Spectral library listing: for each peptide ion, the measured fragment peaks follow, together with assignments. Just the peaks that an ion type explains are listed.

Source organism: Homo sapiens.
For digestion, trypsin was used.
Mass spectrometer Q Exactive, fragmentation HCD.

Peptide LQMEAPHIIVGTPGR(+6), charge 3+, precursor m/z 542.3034
104.0532 <113> = imm. M
110.0717 <315> = imm. H
181.1392 <120> = y1
223.1555 <101> = internal HI-CO
225.1237 <353> = b2-NH3
235.1193 <639> = internal PH
242.1501 <698> = b2
251.1503 <120> = internal HI
261.0903 <179> = internal ME
318.1869 <219> = y3-NH3
335.2132 <245> = y3
348.2029 <144> = internal PHI
478.2939 <198> = y9++
478.7949 <206> = y9++ isotope
493.2826 <614> = y5
526.8194 <251> = y10++
592.3511 <636> = y6
692.3773 <103> = y13++
705.4357 <999> = y7
747.9025 <114> = y14-NH3++
818.5198 <462> = y8
955.5754 <133> = y9
956.5818 <144> = y9 isotope
1052.6315 <183> = y10
Assignment confidence: 99%

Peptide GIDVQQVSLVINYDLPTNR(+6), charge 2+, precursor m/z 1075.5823
143.1181 <130> = a2
171.1129 <143> = b2
181.1393 <134> = y1
187.1079 <172> = internal VS
215.1029 <104> = internal DV
228.1347 <125> = internal VQ
257.1248 <179> = internal QQ
286.1401 <604> = b3
343.1613 <125> = internal DVQ
356.1935 <164> = internal VQQ
357.2144 <174> = a4
385.2089 <237> = b4
471.2196 <99> = internal DVQQ
476.2569 <128> = y4-NH3
493.2830 <965> = y4
495.2580 <60> = b5-H2O
496.2426 <96> = b5-NH3
513.2676 <139> = b5
606.3677 <812> = y5
623.3134 <61> = b6-H2O
624.3010 <84> = b6-NH3
641.3247 <135> = b6
721.3953 <165> = y6
740.3929 <154> = b7
884.4590 <144> = y7
922.4982 <63> = b9-H2O
998.5005 <468> = y8
1111.5846 <709> = y9
1210.6552 <527> = y10
1323.7377 <251> = y11
1410.7715 <999> = y12
1509.8390 <391> = y13
1637.8995 <197> = y14
1765.9514 <85> = y15
Assignment confidence: 99%

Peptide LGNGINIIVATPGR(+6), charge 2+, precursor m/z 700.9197
171.1127 <130> = b2
181.1391 <124> = y1
228.1347 <102> = internal IN
229.0941 <113> = internal GNG
285.1554 <186> = b3
318.1864 <127> = y3-NH3
325.1506 <163> = b4-NH3
335.2128 <317> = y3
341.2167 <123> = internal INI
342.1781 <282> = b4
436.2632 <224> = y4
507.3040 <411> = y5
552.2742 <111> = b6-NH3
606.3652 <712> = y6
665.3524 <196> = b7-NH3
719.4528 <919> = y7
832.5352 <309> = y8
946.5789 <999> = y9
1059.6526 <112> = y10
1116.6792 <110> = y11
Assignment confidence: 99%

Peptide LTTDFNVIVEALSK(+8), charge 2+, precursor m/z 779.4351
120.0812 <434> = imm. F
137.1171 <116> = y1-H2O
155.1276 <134> = y1
187.1445 <670> = a2
197.1289 <385> = b2-H2O
213.1600 <86> = internal VI
214.1189 <89> = internal NV
215.1395 <545> = b2
217.0817 <170> = internal TD
242.1596 <403> = y2
262.1191 <174> = internal FN
298.1766 <200> = b3-H2O
300.1205 <96> = internal TTD-H2O
300.1571 <94> = internal VEA
318.1288 <152> = internal TTD
327.2032 <94> = internal NVI
355.2432 <193> = y3
361.1870 <91> = internal FNV
364.1500 <86> = internal TDF
426.2806 <360> = y4
431.2153 <183> = b4
476.2141 <93> = internal DFNV
478.1938 <108> = internal TDFN
555.3238 <403> = y5
654.3927 <556> = y6
767.4767 <999> = y7
866.5470 <378> = y8
980.5892 <541> = y9
1127.6597 <256> = y10
1242.6853 <246> = y11
1343.7345 <360> = y12
Assignment confidence: 99%

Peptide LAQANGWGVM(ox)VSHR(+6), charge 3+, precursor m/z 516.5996
101.0715 <584> = imm. Q
157.1337 <999> = a2
159.0918 <518> = imm. W
172.1083 <119> = internal AQ-CO
181.1393 <408> = y1
185.1287 <555> = b2
200.1033 <441> = internal AQ
244.1091 <112> = internal GW
313.1869 <144> = b3
318.1980 <181> = y2
326.1712 <190> = y5++
404.2166 <283> = y7++
405.2306 <592> = y3
497.2581 <127> = y8++
504.2986 <465> = y4
525.7655 <182> = y9++
582.7889 <137> = y10++
587.3362 <549> = y5-CH4SO
618.3060 <146> = y11++
651.3345 <631> = y5
673.3287 <166> = y12-H2O++
673.8261 <280> = y12-NH3++
743.4263 <638> = y7-CH4SO
750.4037 <143> = y6
807.4251 <863> = y7
929.5090 <106> = y8-CH4SO
986.5245 <108> = y9-CH4SO
993.5042 <122> = y8
1050.5244 <148> = y9
Assignment confidence: 99%